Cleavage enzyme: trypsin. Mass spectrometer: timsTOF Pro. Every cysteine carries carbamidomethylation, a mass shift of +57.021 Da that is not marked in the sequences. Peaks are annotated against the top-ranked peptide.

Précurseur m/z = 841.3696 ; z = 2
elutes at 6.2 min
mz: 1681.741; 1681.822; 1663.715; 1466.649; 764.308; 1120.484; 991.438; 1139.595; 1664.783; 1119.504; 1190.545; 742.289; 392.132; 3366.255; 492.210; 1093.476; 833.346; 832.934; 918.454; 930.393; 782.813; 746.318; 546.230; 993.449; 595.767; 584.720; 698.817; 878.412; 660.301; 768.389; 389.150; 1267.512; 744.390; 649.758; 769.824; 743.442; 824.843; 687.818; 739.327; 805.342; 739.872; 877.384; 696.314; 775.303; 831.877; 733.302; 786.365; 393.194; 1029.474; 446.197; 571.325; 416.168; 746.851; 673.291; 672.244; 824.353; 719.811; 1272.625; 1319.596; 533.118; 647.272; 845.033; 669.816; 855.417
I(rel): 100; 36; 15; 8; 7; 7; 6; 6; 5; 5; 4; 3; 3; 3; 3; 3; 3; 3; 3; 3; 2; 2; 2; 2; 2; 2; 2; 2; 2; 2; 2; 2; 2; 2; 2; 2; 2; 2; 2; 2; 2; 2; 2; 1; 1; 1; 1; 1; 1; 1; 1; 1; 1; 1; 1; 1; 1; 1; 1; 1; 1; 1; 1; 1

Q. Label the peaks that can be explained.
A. 764.308 [y5] | 877.384 [y6] | 991.438 [y7] | 1119.504 [y8] | 1190.545 [y9] | 595.767 [y9^2] | 1319.596 [y10] | 660.301 [y10^2] | 1466.649 [y11] | 492.210 [b4] | 805.342 [b7] | 746.318 [y5-H2O] | 546.230 [b5-NH3] | 673.291 [b6-H2O] | 1681.741 [precursor]

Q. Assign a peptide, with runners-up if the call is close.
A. SQFEAQNICYEHR
Confidence in the match: 0.99
Not ruled out: n/a

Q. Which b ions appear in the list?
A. b4 and b7.

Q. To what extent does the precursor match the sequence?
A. Using the theoretical m/z of 841.3730, one obtains an error of -4.0 ppm.

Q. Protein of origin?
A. isocitrate dehydrogenase (NADP(+)) (Idh1, Q0QER9), residues 210 to 222.